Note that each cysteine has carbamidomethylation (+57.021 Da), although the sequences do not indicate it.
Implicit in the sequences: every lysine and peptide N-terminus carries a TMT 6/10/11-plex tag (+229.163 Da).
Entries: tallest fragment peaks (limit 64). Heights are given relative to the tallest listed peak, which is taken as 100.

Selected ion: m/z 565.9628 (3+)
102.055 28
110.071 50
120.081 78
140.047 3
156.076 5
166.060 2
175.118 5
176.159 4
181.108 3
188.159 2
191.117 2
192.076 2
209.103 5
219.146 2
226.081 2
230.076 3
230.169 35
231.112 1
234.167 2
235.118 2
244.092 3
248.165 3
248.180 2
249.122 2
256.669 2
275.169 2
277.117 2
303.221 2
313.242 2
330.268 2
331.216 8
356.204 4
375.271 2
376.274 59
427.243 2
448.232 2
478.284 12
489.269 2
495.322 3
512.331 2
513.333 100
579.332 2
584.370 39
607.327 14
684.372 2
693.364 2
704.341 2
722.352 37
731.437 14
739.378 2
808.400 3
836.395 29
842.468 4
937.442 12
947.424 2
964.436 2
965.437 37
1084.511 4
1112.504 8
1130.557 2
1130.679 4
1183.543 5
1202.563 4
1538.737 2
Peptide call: TFEDNEFAHK
Est. probability: 99%
Alternatives: n/a
Formula: C71[13C]8H116N16[15N]2O23
Theoretical neutral mass: 1694.8670 Da
Cleavages seen: 9 of 9
Protein match: MIF4G domain-containing protein (NEMVEDRAFT_v1g242776, A7S4D1)
Organism: Nematostella vectensis
Observed mass: 1694.867 Da
Order taken from the database: none
Peak annotations:
- imm E, 102.055
- imm H, 110.071
- imm F, 120.081
- AH-CO internal, 181.108
- AH internal, 209.103
- NE-H2O internal, 226.081
- DN internal, 230.076
- cleaved tag, 230.169
- NE internal, 244.092
- FE-CO internal, 249.122
- FE internal, 277.117
- a1, 303.221
- b1, 331.216
- y1, 376.274
- b2, 478.284
- y2-H2O, 495.322
- y2, 513.333
- a3, 579.332
- y3, 584.370
- b3, 607.327
- b4-H2O, 704.341
- b4, 722.352
- y4, 731.437
- a5, 808.400
- b5, 836.395
- y5-H2O, 842.468
- a6, 937.442
- b6-H2O, 947.424
- b6, 965.437
- a7, 1084.511
- b7, 1112.504
- b8, 1183.543

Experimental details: The sample was taken from Nematostella vectensis. Sample conditions: material: decellularized mesoglea (extracellular matrix). The protease used was trypsin. Instrument for these spectra: Q Exactive.